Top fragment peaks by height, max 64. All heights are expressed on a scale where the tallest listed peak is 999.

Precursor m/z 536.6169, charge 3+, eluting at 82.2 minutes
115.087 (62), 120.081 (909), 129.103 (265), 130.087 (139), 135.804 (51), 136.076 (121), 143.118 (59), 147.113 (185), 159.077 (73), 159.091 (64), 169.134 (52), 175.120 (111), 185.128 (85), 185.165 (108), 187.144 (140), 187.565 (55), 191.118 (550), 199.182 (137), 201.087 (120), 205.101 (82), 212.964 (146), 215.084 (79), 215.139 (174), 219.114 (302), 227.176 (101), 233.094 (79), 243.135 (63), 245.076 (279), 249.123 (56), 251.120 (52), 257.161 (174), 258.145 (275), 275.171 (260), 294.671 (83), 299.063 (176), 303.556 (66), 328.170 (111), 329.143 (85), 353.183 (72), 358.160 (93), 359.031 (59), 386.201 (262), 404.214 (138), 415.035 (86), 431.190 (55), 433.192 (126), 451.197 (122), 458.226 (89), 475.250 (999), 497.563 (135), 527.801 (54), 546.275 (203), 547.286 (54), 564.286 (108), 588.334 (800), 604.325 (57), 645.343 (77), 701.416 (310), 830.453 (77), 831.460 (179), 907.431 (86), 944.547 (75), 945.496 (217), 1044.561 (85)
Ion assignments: [(120.081, "imm. F"), (129.103, "y1-H2O"), (130.087, "y1-NH3"), (147.113, "y1"), (185.128, "internal IA"), (187.144, "internal TL-CO"), (191.118, "a2"), (199.182, "internal LI-CO"), (201.087, "internal AE"), (205.101, "internal MT-CO"), (215.084, "internal MT-H2O"), (215.139, "internal TL"), (219.114, "b2"), (227.176, "internal LI"), (233.094, "internal MT"), (243.135, "internal EL"), (245.076, "internal DE"), (257.161, "y2-H2O"), (258.145, "y2-NH3"), (275.171, "y2"), (294.671, "y5++"), (329.143, "internal AEQ"), (358.160, "internal DEL"), (386.201, "y3-H2O"), (404.214, "y3"), (433.192, "b4-H2O"), (451.197, "b4"), (458.226, "y4-NH3"), (475.250, "y4"), (546.275, "b5-H2O"), (564.286, "b5"), (588.334, "y5"), (645.343, "b6-H2O"), (701.416, "y6"), (830.453, "y7"), (907.431, "b8"), (945.496, "y8"), (1044.561, "y9")]
Best candidate: AFMTLVDELIAEQK
Confidence in the match: 99%
PTMs: none
Elemental formula: C72H118N16O23S
Mass error: +0.8 ppm
Matched intensity: 79%
Bonds covered: 11 of 13
Residues whose order the peaks leave open: A1-F2, M3-T4

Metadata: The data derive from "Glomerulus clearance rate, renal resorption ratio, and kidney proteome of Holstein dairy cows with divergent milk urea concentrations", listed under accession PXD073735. Species of origin: Bos taurus. The digest was prepared with trypsin. Which instrument? Q Exactive HF.